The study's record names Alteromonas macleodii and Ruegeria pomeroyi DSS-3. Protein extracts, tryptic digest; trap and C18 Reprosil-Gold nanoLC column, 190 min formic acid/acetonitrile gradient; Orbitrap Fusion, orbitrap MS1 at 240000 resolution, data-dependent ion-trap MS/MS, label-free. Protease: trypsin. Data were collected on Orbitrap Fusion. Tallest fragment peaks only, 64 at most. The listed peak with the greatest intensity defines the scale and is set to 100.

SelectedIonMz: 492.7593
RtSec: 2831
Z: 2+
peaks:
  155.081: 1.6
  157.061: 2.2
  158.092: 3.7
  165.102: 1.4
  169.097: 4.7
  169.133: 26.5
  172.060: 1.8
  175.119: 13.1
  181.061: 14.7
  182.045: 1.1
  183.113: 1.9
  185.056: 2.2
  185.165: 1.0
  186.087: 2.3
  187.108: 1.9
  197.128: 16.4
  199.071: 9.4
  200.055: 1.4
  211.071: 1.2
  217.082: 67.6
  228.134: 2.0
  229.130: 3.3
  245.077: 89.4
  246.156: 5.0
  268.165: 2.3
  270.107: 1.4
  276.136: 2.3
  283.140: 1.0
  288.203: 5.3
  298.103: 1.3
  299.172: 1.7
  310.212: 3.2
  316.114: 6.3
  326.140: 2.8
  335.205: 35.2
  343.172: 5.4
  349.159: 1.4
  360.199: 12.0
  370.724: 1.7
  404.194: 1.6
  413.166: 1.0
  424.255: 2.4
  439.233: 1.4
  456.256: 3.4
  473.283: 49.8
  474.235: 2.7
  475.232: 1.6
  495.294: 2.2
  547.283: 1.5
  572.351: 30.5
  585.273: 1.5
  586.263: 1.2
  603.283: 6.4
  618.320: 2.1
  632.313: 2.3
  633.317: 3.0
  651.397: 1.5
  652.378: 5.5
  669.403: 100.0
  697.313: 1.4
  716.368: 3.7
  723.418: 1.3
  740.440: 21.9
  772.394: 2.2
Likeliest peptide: DEAPVLNAR 99%
Elemental formula: C41H69N13O15
Share of listed intensity explained: 85%
Bonds covered: 7 of 8
From protein: NADH-quinone oxidoreductase (nuoG, Q5LPS5)
Taxon: Ruegeria pomeroyi
Stretches of unproven order: D1-E2
Matched peaks: 158.092 [y1-NH3], 169.097 [int AP], 169.133 [int PV-CO], 175.119 [y1], 186.087 [int NA], 197.128 [int PV], 217.082 [a2], 228.134 [int LN], 229.130 [y2-NH3], 245.077 [b2], 246.156 [y2], 268.165 [int APV], 298.103 [b3-H2O], 299.172 [int LNA], 310.212 [int PVL], 316.114 [b3], 335.205 [y6^2], 343.172 [y3-NH3], 360.199 [y3], 370.724 [y7^2], 413.166 [b4], 424.255 [int PVLN], 456.256 [y4-NH3], 473.283 [y4], 495.294 [int PVLNA], 572.351 [y5], 652.378 [y6-NH3], 669.403 [y6], 723.418 [y7-NH3], 740.440 [y7]
Probable co-eluting peptide: FQQATGQLENNAR [z=3] - 276.136 [b2], 404.194 [b3], 475.232 [b4], 603.283 [y5], 716.368 [y6]